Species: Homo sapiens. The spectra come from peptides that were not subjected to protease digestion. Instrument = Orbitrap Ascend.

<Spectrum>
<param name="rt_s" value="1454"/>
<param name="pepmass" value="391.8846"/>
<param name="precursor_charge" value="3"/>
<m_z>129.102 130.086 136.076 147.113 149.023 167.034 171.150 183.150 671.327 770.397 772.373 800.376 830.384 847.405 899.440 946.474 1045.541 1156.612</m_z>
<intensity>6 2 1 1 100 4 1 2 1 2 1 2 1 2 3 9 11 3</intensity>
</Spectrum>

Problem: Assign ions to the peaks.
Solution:
  147.113 y1 +K
  847.405 y6
  946.474 y7 +V
  1045.541 y8 +V
  129.102 y1-H2O
  130.086 y1-NH3
  830.384 y6-NH3

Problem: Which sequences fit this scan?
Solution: KVVDRWNEK (99%)

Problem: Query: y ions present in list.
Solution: y1, y6, y7 and y8.

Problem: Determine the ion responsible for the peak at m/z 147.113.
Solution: m/z 147.113, ion y1, the last residue (K), charge 1+.

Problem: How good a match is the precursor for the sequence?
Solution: Using the theoretical m/z of 391.8840, one obtains an error of +1.5 ppm.